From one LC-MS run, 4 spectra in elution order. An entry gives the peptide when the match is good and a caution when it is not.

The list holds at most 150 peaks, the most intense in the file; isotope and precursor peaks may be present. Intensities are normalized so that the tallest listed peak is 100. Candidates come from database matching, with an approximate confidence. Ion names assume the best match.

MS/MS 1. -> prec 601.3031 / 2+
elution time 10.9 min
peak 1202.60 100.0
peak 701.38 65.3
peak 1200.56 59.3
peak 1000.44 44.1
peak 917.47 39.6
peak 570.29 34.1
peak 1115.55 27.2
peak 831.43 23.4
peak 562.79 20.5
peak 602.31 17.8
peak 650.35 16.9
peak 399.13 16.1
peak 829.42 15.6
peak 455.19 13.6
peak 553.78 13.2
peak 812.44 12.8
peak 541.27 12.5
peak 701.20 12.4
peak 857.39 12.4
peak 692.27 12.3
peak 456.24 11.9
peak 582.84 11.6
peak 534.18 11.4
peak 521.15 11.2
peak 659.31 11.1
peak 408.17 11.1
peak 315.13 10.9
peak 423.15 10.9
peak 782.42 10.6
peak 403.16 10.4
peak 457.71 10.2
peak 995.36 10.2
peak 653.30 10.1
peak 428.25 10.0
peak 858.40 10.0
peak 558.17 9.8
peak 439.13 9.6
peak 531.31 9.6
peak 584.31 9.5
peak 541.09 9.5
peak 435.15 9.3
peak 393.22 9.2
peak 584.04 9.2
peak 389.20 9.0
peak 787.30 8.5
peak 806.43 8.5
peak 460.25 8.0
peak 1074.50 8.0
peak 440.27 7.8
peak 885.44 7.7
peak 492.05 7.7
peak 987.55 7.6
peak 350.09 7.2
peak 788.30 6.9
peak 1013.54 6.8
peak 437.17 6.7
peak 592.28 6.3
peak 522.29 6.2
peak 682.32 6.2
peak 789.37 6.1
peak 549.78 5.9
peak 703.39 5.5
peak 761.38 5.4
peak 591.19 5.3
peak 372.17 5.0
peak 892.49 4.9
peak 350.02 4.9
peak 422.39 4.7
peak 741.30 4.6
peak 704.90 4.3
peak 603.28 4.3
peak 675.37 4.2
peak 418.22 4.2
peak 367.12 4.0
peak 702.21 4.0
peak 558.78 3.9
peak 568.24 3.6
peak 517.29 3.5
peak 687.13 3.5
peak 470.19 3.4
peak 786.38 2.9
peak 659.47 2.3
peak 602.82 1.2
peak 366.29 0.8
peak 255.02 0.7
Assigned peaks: -
Ranked matches: unidentified

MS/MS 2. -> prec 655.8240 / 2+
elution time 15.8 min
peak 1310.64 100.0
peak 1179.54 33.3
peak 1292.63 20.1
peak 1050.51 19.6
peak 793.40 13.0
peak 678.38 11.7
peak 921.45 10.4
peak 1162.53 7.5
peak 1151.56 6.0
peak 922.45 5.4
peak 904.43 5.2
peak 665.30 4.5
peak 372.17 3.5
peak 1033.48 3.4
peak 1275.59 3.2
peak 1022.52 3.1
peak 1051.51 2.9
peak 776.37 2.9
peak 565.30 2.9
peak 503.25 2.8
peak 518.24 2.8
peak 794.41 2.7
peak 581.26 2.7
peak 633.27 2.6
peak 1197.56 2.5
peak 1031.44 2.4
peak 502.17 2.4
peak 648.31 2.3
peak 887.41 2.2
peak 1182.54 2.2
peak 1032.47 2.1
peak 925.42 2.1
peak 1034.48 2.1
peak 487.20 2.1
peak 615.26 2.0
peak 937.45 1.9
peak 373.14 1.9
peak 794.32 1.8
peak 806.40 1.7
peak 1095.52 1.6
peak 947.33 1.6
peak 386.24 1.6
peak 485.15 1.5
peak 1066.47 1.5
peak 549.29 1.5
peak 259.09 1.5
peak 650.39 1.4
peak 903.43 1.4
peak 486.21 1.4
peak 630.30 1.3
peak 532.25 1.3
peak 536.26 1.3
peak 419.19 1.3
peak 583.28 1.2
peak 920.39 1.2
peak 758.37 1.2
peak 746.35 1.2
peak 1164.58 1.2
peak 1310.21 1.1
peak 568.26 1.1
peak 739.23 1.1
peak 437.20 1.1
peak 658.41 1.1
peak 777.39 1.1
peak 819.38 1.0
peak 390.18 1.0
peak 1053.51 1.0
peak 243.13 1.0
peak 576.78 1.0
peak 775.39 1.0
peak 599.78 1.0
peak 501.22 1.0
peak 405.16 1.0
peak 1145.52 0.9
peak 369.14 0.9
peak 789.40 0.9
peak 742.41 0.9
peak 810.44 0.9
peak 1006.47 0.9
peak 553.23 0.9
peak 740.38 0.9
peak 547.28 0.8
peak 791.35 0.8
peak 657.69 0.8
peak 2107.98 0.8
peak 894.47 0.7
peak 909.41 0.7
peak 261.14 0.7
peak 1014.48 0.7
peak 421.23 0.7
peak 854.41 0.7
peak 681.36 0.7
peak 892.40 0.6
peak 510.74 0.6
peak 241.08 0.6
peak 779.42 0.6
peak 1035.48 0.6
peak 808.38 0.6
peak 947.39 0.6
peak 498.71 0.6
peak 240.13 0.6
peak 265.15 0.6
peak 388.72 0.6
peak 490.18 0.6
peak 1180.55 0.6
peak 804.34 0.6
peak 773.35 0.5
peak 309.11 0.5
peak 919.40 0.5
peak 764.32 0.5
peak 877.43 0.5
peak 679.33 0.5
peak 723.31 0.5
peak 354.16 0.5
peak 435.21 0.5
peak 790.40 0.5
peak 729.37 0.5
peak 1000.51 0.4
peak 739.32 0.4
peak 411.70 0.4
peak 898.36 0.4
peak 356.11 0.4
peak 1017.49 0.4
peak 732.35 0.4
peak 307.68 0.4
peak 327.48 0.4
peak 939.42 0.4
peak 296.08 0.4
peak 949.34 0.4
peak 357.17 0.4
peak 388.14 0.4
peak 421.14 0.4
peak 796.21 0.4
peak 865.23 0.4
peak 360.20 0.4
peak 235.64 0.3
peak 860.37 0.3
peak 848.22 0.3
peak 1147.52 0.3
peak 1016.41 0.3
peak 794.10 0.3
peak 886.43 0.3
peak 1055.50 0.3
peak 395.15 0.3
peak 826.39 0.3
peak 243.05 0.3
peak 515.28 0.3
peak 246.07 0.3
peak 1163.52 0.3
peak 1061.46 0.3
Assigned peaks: 261.14 = y2 +EL | 390.18 = y3 +E | 925.42 = y7 | 1053.51 = y8 +K | 1182.54 = y9 +E | 386.24 = b3 +KEK | 549.29 = b4 +Y | 921.45 = b7 +TDR | 1050.51 = b8 +E | 1179.54 = b9 +E | 243.13 = y2-H2O | 372.17 = y3-H2O | 518.24 = y8-H2O^2+ | 240.13 = b2-H2O | 903.43 = b7-H2O | 904.43 = b7-NH3 | 1032.47 = b8-H2O | 1033.48 = b8-NH3 | 1162.53 = b9-NH3 | 581.26 = b9-H2O^2+ | 1022.52 = a8 | 1310.64 = prec | 922.45 = b7 iso1 | 1034.48 = b8-NH3 iso1 | 1035.48 = b8-NH3 iso2 | 1051.51 = b8 iso1 | 1163.52 = b9-NH3 iso1 | 1180.55 = b9 iso1
Ranked matches:
1. KEKYTDREEL (prob. 90%)
PTMs: none
Mass error: -13.7 ppm
Matched intensity: 57%
Species: Homo sapiens

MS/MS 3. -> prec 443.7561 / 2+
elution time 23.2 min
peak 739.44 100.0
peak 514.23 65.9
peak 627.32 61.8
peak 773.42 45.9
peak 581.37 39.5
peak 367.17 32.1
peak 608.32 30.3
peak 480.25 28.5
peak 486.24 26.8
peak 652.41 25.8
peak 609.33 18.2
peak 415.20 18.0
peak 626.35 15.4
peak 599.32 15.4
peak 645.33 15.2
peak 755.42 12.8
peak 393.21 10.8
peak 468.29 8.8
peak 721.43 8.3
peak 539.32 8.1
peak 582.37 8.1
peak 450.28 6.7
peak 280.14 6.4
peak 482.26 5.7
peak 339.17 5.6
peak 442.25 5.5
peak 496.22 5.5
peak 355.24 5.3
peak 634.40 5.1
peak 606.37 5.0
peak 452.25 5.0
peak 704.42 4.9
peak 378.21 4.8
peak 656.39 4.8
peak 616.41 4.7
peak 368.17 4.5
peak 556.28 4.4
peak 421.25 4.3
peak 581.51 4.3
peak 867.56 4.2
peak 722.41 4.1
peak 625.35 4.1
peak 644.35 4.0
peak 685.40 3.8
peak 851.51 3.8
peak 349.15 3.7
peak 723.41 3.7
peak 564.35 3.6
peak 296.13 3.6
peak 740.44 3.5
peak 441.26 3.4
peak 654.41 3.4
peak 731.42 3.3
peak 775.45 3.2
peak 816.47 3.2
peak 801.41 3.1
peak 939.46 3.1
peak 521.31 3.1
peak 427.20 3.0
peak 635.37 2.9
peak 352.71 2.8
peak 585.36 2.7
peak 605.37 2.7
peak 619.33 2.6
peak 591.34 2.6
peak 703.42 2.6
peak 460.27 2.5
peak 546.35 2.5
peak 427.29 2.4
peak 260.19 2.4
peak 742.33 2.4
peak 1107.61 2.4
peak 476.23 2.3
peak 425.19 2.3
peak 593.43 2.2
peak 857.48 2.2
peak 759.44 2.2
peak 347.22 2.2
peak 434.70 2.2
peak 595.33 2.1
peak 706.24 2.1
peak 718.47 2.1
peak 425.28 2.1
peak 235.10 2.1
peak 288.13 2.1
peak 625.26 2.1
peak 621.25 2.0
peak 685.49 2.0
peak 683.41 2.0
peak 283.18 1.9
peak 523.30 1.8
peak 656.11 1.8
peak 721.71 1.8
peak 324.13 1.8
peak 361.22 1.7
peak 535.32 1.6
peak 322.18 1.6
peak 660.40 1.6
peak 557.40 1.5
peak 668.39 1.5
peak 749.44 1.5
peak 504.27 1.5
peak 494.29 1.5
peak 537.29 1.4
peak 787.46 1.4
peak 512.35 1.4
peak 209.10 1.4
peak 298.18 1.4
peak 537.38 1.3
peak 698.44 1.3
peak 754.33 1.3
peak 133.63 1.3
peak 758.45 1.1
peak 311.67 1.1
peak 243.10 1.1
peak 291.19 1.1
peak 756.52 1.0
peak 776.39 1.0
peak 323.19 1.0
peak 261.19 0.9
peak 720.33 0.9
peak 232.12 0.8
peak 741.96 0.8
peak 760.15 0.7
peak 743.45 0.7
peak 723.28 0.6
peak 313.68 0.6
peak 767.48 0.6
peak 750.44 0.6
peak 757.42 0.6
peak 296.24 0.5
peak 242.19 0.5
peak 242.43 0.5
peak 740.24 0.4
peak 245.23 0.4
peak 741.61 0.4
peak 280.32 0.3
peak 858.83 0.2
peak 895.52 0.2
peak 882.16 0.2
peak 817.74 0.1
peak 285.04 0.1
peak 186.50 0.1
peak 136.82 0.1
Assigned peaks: 260.19 = y2 +KL | 581.37 = y5 +HAL | 291.19 = y5^2+ | 652.41 = y6 +A | 739.44 = y7 +S | 235.10 = b2 +FS | 514.23 = b5 +AHA | 627.32 = b6 +L | 755.42 = b7 +K | 378.21 = b7^2+ | 242.19 = y2-H2O | 427.29 = y4-NH3 | 564.35 = y5-NH3 | 635.37 = y6-NH3 | 721.43 = y7-H2O | 722.41 = y7-NH3 | 361.22 = y7-H2O^2+ | 288.13 = b3-H2O | 425.19 = b4-H2O | 496.22 = b5-H2O | 486.24 = a5 | 599.32 = a6 | 209.10 = int. AH | 280.14 = int. AHA | 296.13 = int. SAH | 322.18 = int. HAL | 367.17 = int. SAHA | 393.21 = int. AHAL | 450.28 = int. HALK | 261.19 = y2 iso1 | 368.17 = int. SAHA iso1 | 582.37 = y5 iso1 | 723.41 = y7-NH3 iso1 | 740.44 = y7 iso1
Ranked matches:
1. FSAHALKL (prob. 95%)
PTMs: none
Mass error: -10.8 ppm
Matched intensity: 54%
Species: Homo sapiens

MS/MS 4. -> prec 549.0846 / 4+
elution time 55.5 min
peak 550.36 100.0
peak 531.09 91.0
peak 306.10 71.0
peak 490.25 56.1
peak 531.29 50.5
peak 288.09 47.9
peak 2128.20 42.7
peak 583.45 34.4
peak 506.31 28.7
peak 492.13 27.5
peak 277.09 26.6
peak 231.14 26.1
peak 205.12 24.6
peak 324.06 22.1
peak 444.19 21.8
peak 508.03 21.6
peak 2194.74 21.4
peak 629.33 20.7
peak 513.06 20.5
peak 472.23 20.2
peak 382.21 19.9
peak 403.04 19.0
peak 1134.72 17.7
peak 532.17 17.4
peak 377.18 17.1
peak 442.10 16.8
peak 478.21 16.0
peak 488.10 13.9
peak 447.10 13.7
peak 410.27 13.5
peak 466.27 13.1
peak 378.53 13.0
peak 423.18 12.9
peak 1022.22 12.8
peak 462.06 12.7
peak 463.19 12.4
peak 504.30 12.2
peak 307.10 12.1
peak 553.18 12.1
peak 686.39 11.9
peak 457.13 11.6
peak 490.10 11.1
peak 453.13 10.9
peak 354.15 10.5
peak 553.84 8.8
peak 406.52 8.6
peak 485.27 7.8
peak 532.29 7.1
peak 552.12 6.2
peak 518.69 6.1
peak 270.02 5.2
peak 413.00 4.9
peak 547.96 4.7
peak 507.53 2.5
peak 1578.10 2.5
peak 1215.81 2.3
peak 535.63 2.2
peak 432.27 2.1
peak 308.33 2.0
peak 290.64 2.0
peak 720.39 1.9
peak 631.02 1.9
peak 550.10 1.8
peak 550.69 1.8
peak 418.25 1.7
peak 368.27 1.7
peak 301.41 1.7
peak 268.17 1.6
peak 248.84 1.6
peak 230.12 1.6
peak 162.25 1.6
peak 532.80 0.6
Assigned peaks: -
Ranked matches: no reliable match

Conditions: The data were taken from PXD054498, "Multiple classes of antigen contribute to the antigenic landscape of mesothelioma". The sample is from Homo sapiens. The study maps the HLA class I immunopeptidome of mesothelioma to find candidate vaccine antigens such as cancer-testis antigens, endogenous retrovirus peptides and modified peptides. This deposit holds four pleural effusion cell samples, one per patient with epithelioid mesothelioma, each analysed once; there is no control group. Conditions of this sample: material: pleural effusion cells; clinical group: epithelioid malignant pleural mesothelioma; extract: HLA class I peptides (W6/32 immunoprecipitation). No protease step here; the peptides were measured undigested. The spectra were recorded on Bruker Daltonics timsTOF series.